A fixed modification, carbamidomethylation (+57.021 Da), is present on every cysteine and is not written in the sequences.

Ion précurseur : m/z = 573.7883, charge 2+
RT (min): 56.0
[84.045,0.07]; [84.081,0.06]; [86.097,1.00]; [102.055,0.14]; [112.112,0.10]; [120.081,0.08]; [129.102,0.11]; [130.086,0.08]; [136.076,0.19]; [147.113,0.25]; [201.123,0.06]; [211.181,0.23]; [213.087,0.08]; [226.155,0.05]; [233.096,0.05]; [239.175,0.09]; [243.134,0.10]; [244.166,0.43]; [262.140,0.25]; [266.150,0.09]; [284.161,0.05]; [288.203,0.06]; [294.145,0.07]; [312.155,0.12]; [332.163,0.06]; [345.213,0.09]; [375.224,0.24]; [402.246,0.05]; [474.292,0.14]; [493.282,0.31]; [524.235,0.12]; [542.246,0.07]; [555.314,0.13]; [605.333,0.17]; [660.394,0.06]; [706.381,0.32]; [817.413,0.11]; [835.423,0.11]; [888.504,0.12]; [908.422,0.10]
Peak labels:
a1	84.05
immonium K-NH3	84.08
immonium L/I	86.10
immonium E	102.06
y1-H2O	129.10
y1-NH3	130.09
y1	147.11
internal-SL	201.12
internal-TM	233.10
internal-LE	243.13
y2	262.14
a3	284.16
b3-H2O	294.15
b3	312.16
internal-TMV	332.16
y3	375.22
y4	474.29
b5-H2O	524.24
b5	542.25
y5	605.33
y6	706.38
y7-H2O	817.41
y7	835.42
Candidate: [-17.0265]-QSLETMVLDK
Confidence: almost certain, 99%
Alternatives: none in contention
Calculated mass: 1145.5638 Da | Error: -1.6 ppm | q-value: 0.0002 | Source protein: N5-carboxyaminoimidazole ribonucleotide mutase (purE, Q55498) | Measured neutral mass: 1145.562 Da | Order not fixed by the main ion series: Q1-L3

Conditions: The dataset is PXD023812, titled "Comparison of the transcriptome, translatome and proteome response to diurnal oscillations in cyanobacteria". The sample was taken from Synechocystis sp. PCC 6803 substr. GT-I. The study asks why oscillating transcription under day-night cycles does not translate into oscillating protein levels in cyanobacteria. Synechocystis sp. PCC 6803 was grown in a turbidostat photobioreactor under an artificial sinusoidal day-night light regime and sampled at five diurnal time points in duplicate. The runs are the shotgun proteomics layer of a transcriptome, translatome and proteome comparison. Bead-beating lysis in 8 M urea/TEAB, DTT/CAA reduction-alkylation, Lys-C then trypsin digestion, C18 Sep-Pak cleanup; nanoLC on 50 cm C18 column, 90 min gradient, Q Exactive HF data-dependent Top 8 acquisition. The sample: strain: PCC 6803 substrain GT-I; material: cells; medium: BG-11; setting: turbidostat photobioreactor, artificial day-night light regime, 7% CO2. The digest was prepared with trypsin. These are HCD spectra acquired on Q Exactive HF.